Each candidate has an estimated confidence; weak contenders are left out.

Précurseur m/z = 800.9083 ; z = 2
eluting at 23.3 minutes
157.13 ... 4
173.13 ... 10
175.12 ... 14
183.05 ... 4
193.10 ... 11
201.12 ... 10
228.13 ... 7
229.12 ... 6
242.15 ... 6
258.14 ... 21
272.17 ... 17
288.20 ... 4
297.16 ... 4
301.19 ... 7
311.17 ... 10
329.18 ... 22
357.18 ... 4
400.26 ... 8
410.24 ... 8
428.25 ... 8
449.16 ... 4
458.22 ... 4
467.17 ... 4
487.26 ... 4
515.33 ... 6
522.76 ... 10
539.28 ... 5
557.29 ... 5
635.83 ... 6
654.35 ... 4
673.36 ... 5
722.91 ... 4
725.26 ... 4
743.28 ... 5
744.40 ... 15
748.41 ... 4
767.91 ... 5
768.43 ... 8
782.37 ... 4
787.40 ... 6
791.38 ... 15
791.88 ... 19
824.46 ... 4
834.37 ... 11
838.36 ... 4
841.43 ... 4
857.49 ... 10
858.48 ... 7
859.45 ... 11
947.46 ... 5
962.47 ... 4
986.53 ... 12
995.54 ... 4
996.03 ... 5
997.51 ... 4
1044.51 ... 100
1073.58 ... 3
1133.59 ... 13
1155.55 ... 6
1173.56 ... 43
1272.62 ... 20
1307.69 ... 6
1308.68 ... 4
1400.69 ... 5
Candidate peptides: {"SLGAVEPIC[+57.0215]SVN[+0.9840]TPR": 0.90}
PTMs: carbamidomethylation on C9 and deamidation on N12 | Calculated monoisotopic mass: 1599.7927 Da | Intensity explained: 61% | Bond coverage: 9 of 14 | Organism: Homo sapiens | Observed mass: 1599.802 Da | Residues the ladder does not order: S1-L2, C9-T13
Peak assignments:
175.12: y1
272.17: y2
834.37: y7
947.46: y8
1044.51: y9
522.76: y9 2+
1173.56: y10
1272.62: y11
1400.69: y13
201.12: b2
258.14: b3
329.18: b4
428.25: b5
557.29: b6
654.35: b7
1155.55: y10-H2O
311.17: b4-H2O
410.24: b5-H2O
539.28: b6-H2O
173.13: a2
301.19: a4
400.26: a5
228.13: internal GAV
229.12: internal VE
242.15: internal LGA
357.18: internal GAVE

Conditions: Sample origin: Homo sapiens. Experimental condition: run type: fraction series; strain: Jurkat; material: cell lysate; extract: ubiquitinated peptides (COFRADIC enrichment); method: Q Exactive. Proteins were digested with trypsin. Spectra were acquired by HCD fragmentation.